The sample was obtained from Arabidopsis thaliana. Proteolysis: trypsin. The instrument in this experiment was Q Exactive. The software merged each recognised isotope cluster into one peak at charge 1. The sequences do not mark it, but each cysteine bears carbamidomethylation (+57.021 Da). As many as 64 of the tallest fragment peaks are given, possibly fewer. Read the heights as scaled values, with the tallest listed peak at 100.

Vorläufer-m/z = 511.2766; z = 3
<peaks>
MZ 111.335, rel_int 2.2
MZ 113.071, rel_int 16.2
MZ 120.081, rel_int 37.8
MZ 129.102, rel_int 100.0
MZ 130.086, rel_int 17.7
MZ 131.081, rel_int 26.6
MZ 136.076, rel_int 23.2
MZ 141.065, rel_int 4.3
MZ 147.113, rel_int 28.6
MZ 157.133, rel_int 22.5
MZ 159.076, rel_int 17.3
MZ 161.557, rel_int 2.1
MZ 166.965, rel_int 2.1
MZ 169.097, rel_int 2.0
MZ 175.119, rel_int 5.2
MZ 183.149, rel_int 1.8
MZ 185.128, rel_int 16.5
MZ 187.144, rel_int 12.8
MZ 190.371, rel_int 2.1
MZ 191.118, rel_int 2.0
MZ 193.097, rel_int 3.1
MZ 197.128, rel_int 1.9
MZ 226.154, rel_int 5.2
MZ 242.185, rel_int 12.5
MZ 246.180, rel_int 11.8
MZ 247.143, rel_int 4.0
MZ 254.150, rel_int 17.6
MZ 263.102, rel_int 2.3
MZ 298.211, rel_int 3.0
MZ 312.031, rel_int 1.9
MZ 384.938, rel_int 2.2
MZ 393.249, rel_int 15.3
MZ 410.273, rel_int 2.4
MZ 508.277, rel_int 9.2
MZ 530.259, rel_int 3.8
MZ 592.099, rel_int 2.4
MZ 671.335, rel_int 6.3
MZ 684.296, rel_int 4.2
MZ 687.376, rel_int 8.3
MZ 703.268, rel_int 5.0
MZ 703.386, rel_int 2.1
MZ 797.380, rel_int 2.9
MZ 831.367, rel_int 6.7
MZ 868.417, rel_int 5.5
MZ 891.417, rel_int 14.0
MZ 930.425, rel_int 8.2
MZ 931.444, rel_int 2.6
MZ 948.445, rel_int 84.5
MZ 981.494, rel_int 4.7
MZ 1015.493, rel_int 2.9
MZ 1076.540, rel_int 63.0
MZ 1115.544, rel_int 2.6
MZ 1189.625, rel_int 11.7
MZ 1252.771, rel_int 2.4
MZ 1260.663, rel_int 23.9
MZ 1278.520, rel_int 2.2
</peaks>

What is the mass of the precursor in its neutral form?
1530.808 Da, obtained as 3 × (m/z − 1.00728).

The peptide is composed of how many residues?
A total of 14 residues.

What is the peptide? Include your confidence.
GTLALKGGYYDFVK (near certain, 99%)

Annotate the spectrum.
[(120.08, "imm. F"), (129.10, "y1-H2O"), (130.09, "y1-NH3"), (131.08, "a2"), (136.08, "imm. Y"), (141.07, "b2-H2O"), (147.11, "y1"), (157.13, "int(LA-CO)"), (159.08, "b2"), (185.13, "int(LA)"), (197.13, "y3 2+"), (242.19, "int(LK)"), (246.18, "y2"), (247.14, "int(FV)"), (254.15, "b3-H2O"), (263.10, "int(DF)"), (298.21, "int(LAL)"), (393.25, "y3"), (508.28, "y4"), (530.26, "y9-NH3 2+"), (671.34, "y5"), (687.38, "y12 2+"), (891.42, "y7"), (948.45, "y8"), (1076.54, "y9"), (1189.63, "y10"), (1260.66, "y11")]

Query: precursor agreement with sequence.
Calculated m/z: 511.2767; error: -0.2 ppm.